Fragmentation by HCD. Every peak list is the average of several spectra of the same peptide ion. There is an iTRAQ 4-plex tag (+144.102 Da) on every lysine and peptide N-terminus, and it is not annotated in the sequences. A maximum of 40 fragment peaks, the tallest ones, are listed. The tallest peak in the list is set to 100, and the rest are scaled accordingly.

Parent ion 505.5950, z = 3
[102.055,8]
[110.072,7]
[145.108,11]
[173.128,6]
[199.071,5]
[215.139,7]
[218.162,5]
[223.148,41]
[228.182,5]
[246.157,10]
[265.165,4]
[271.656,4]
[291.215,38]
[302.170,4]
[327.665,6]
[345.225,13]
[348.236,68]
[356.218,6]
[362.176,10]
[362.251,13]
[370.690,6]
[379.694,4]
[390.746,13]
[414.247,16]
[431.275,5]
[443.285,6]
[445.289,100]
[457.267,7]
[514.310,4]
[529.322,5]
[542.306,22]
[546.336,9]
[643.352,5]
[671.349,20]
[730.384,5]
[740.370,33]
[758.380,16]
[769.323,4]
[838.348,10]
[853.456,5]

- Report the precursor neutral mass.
  Mass (neutral) 1513.763 Da, computed as (m/z − 1.00728) × 3.

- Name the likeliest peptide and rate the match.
  TVS(+79.97)QESLTPGK
Estimated confidence: 99%

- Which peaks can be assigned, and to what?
  445.289 y3, 348.236 y2, 223.148 y3++, 291.215 y1, 542.306 b4-H3PO4, 671.349 b5-H3PO4, 758.380 b6-H3PO4, 414.247 b3-H3PO4, 345.225 b2, 145.108 cleaved tag, 838.348 b6-H2O, 246.157 b1, 546.336 y4, 102.055 imm. E, 215.139 internal LT, 218.162 a1, 769.323 b5, 302.170 internal SLT

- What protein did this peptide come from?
  Nexilin (Nexn, Q7TPW1), residues 294 to 304.

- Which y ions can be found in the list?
  y1, y2, y3 and y4.

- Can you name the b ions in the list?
  b1, b2 and b5.